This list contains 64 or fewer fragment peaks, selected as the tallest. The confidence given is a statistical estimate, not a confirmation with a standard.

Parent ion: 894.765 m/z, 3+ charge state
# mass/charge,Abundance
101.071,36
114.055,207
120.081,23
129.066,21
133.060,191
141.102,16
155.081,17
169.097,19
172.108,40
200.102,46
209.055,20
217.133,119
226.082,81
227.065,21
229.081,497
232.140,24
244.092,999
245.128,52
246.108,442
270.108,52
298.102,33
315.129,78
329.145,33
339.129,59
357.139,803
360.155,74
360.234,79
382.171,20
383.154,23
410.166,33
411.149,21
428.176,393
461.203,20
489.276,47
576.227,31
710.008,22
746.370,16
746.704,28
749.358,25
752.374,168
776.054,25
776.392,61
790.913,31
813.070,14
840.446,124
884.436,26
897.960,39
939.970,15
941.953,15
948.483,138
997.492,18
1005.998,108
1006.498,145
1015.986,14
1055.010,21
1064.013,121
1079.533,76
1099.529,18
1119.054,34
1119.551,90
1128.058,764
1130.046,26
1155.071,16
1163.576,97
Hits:
- (ac)-ADQAPFDTDVNTLTRFVMEEGRK	very strong, 99%
Modifications: acetylation on the N-terminus
Calculated mass: 2681.2755 Da
Share of listed intensity explained: 79%
Bond coverage: 13 of 22
Protein match: Fructose-1,6-bisphosphatase 1 (FBP1, P09467)
Residues: 2-24
Protein's organism: Homo sapiens
Assignments: y3 (360.234), y4 (489.276), y6 (749.358), y13²⁺ (790.913), y14²⁺ (840.446), y15²⁺ (897.960), y16²⁺ (948.483), y17²⁺ (1005.998), y18²⁺ (1079.533), y19²⁺ (1128.058), y20²⁺ (1163.576), y20³⁺ (776.054), b1 (114.055), b2 (229.081), b3 (357.139), b4 (428.176), y3-NH3²⁺ (172.108), y16-NH3²⁺ (939.970), y17-NH3²⁺ (997.492), y19-H2O²⁺ (1119.054), y19-NH3²⁺ (1119.551), y20-NH3²⁺ (1155.071), b3-H2O (339.129), b4-H2O (410.166), b4-NH3 (411.149), a3 (329.145), int(AP-CO) (141.102), int(AP) (169.097), int(QA) (200.102), int(PF-CO) (217.133), int(DQ) (244.092), int(PF) (245.128), int(DQA) (315.129), int(PFD) (360.155), int(PFDT) (461.203), int(PFDTD) (576.227), imm Q (101.071), imm F (120.081), y20³⁺ isotope (776.392), y17²⁺ isotope (1006.498)

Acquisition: The analysed material came from Homo sapiens. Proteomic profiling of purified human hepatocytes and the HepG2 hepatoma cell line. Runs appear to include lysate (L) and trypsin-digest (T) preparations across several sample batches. Recorded for this sample: method: Q Exactive, LC-MS/MS. The digesting enzyme was trypsin. Precursors were fragmented using HCD.